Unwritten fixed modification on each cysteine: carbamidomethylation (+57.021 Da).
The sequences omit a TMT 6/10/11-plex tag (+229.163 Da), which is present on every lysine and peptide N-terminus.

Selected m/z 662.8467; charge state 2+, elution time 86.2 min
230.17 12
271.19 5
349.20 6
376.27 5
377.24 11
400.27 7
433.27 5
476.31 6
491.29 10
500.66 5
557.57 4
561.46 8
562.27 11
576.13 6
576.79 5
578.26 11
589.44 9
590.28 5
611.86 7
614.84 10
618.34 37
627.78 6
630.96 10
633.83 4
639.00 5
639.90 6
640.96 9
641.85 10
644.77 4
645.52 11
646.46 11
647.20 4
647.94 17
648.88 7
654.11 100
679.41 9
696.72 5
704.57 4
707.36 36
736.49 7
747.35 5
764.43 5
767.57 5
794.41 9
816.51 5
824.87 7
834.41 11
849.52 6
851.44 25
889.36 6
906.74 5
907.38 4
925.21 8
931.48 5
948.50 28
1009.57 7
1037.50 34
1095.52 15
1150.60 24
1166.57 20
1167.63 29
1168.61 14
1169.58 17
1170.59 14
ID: FNSESGWLR
Chance of being right: 0.99
Lower-ranked matches: -
Modified residues: only the fixed ones; Share of listed intensity explained: 50%; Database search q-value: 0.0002; Measured neutral mass: 1323.679 Da
Peak assignments:
y2-NH3	271.19
a1	349.20
b1	377.24
b2	491.29
b3	578.26
y5	618.34
parent-H2O++	654.11
a4	679.41
b4	707.36
y6	747.35
b5	794.41
y7-H2O	816.51
y7	834.41
b6	851.44
y8-NH3	931.48
y8	948.50
a7	1009.57
b7	1037.50
b8	1150.60

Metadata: Sample organism: Homo sapiens. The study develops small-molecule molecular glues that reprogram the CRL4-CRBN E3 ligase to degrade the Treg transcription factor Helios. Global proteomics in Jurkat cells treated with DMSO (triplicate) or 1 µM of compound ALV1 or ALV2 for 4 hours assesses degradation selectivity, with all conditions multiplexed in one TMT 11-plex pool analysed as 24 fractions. Recorded for this sample: run type: fraction series; strain: Jurkat; material: cells; health: T-cell acute lymphoblastic leukemia cell line; time: 4 hours; tmt channels: vehicle (DMSO) x3, ALV1 1 µM, ALV2 1 µM; fraction: 9. The enzyme used for digestion was trypsin. Fragmentation: CID; instrument: Orbitrap Fusion Lumos. The fragment scans are low resolution (about ±0.5 m/z).